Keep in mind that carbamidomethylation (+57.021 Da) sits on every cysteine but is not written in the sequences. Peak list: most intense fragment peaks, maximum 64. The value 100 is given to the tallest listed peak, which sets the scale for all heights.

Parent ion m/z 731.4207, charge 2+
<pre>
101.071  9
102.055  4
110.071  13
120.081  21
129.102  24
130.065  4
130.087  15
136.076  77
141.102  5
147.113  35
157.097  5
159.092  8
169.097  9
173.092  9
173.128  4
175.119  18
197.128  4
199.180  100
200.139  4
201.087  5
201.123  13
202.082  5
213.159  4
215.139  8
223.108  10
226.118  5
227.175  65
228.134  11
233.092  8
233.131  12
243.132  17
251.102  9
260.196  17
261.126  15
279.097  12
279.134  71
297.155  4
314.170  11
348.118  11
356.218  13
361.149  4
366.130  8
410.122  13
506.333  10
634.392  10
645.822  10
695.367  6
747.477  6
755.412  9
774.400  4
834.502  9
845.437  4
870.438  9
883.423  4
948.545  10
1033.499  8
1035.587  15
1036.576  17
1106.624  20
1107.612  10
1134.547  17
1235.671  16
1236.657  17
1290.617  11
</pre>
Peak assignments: 147.11: y1; 260.20: y2; 506.33: y4; 634.39: y5; 747.48: y6; 834.50: y7; 948.55: y8; 1035.59: y9; 1106.62: y10; 1235.67: y11; 227.18: b2; 356.22: b3; 129.10: y1-H2O; 130.09: y1-NH3; 199.18: a2; 314.17: int. LEA; 101.07: immonium Q; 102.06: immonium E; 120.08: immonium F
Suggested sequence: ILEASNSIQFVIK
Match probability: 99%
Other contenders: -
Modifications: none | Molecular formula: C67H112N16O20 | Bond coverage: 10 of 12 | From protein: General transcription factor II-I repeat domain-containing protein 1 (GTF2IRD1, Q9UHL9) | Residues: 626-638 | Species: Homo sapiens

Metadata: The sample was prepared from Homo sapiens. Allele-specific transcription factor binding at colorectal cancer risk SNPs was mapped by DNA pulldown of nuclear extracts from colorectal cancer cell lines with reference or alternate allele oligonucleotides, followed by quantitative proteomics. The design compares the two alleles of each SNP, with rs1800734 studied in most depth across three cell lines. Enzymatic digestion was performed using trypsin. Fragmentation | HCD.